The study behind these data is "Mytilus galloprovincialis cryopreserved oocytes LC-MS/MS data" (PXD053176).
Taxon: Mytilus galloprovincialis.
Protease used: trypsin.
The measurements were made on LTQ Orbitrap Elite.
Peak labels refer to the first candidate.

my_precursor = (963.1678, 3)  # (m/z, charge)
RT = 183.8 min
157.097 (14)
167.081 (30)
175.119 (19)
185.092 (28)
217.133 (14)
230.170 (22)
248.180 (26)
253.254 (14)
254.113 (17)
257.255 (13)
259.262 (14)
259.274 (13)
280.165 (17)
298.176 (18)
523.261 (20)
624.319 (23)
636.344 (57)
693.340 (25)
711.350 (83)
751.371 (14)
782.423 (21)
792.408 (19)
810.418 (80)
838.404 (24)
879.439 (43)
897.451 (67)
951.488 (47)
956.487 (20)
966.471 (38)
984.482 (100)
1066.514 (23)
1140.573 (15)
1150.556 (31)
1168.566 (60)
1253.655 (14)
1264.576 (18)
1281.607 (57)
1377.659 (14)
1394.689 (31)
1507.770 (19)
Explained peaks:
175.119,y1 +R
523.261,y4 +ANY
636.344,y5 +I
751.371,y6 +D
838.404,y7 +S
951.488,y8 +L
1066.514,y9 +D
1281.607,y11 +NT
1394.689,y12 +L
1507.770,y13 +I
624.319,b4
711.350,b5 +S
810.418,b6 +V
897.451,b7 +S
984.482,b8 +S
1168.566,b10 +PS
1264.576,y11-NH3
1377.659,y12-NH3
693.340,b5-H2O
792.408,b6-H2O
879.439,b7-H2O
966.471,b8-H2O
1150.556,b10-H2O
782.423,a6
956.487,a8
1140.573,a10
157.097,int(SP-CO)
167.081,int(SP-H2O)
185.092,int(SP)
280.165,int(PSL-H2O)
298.176,int(PSL)
230.170,whole tag
Best candidate: [TMT6plex]-YSGSSVSSPSLVILNTDLSDIANYR
Probability: 99%
Lower-ranked matches: n/a
Monoisotopic mass: 2886.4814 Da | Matched intensity: 90% | Bonds covered: 16 of 24 | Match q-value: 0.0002 | Protein match: Hemicentin (MGAL_10B047027, A0A8B6FU41) | Protein positions: 692-716 | Protein's organism: Mytilus galloprovincialis | Neutral mass: 2886.482 Da